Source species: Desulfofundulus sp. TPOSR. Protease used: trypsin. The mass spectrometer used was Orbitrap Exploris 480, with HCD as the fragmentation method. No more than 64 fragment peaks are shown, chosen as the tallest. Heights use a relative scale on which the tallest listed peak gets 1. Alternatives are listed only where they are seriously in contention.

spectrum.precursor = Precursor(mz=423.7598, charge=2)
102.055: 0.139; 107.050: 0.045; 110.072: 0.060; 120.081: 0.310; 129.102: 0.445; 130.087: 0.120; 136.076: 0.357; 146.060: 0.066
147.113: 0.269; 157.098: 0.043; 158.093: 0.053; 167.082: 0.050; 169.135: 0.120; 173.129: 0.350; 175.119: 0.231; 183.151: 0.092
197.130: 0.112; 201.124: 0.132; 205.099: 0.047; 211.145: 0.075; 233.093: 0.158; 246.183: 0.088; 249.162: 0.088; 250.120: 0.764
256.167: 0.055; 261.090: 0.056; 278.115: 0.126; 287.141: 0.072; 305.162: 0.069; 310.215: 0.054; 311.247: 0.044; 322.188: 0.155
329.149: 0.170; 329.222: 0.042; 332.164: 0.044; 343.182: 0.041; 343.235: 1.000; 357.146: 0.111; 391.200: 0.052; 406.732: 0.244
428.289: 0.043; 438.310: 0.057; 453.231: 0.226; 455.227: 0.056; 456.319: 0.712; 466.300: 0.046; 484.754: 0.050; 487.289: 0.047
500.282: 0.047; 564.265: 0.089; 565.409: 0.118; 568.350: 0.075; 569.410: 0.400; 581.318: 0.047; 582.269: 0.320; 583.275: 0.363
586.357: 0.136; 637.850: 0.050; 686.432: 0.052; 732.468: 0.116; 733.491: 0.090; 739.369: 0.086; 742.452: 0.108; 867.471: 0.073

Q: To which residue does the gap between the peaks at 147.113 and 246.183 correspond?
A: A gap of 99.070 fits valine (V), residue mass 99.068.

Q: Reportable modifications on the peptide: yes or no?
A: The answer is no.

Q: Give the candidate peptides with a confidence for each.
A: NYILPVK
Reliability: 99%

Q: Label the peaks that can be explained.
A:
343.235: y3
250.120: a2
456.319: y4
129.102: y1-H2O
569.410: y5
136.076: immonium Y
147.113: y1
278.115: b2
130.087: y1-NH3
169.135: int(PV-CO)
732.468: y6
197.130: int(PV)
183.151: int(LP-CO)
246.183: y2
211.145: int(LP)
438.310: y4-H2O
261.090: b2-NH3
310.215: int(LPV)
391.200: b3
Likely interfering peptide: KTVVTGVEMFR [z=3] - y1 175.119, y2 322.188, b3 329.222, b4 428.289, y3 453.231, y4 582.269, b6 586.357